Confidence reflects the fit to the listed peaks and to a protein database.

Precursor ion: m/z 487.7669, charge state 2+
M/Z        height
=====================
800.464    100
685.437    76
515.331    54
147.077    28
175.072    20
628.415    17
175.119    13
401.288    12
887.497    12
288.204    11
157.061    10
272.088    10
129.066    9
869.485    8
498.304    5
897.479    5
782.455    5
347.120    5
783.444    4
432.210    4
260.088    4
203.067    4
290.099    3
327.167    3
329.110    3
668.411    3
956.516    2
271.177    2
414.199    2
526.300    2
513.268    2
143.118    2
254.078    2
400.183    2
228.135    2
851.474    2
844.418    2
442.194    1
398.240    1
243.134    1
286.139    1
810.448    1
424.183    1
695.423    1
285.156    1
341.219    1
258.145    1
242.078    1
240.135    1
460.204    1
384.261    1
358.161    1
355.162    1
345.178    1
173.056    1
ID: SSDGLNLLR
Match confidence: secure
Molecular formula: C40H71N13O15
Monoisotopic mass: 973.5193 Da
Mass error: -0.0 ppm
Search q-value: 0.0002
From protein: Pre-rRNA-processing protein TSR1 homolog (LOC113502382, A0A7E5WGA3)
Species: Trichoplusia ni
Precursor neutral mass: 973.519 Da
Order taken from the database: none
Peak annotations:
ion	m/z
a2	147.077
b2-H2O	157.061
internal-DG	173.056
b2	175.072
y1	175.119
internal-SD	203.067
internal-LN	228.135
internal-SDG-H2O	242.078
internal-SDG	260.088
y2-NH3	271.177
b3-H2O	272.088
internal-GLN	285.156
internal-DGL	286.139
y2	288.204
b3	290.099
b4-H2O	329.110
internal-LNL	341.219
b4	347.120
y3-NH3	384.261
internal-GLNL	398.240
internal-DGLN	400.183
y3	401.288
a5	432.210
b5-H2O	442.194
b5	460.204
y4-NH3	498.304
y4	515.331
y5	628.415
y6-NH3	668.411
y6	685.437
y7-H2O	782.455
y7-NH3	783.444
y7	800.464
y8-H2O	869.485
y8	887.497

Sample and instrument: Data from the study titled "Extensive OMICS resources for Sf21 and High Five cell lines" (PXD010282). Species in the dataset: Spodoptera frugiperda and Trichoplusia ni. Conditions of this sample: strain: High Five; material: cells; extract: tryptic peptides, high pH reversed-phase prefractionated; method: MaxQuant Andromeda peak list, HCD FTMS. Enzyme: trypsin. Note that fragments of known charge are reported as if singly charged.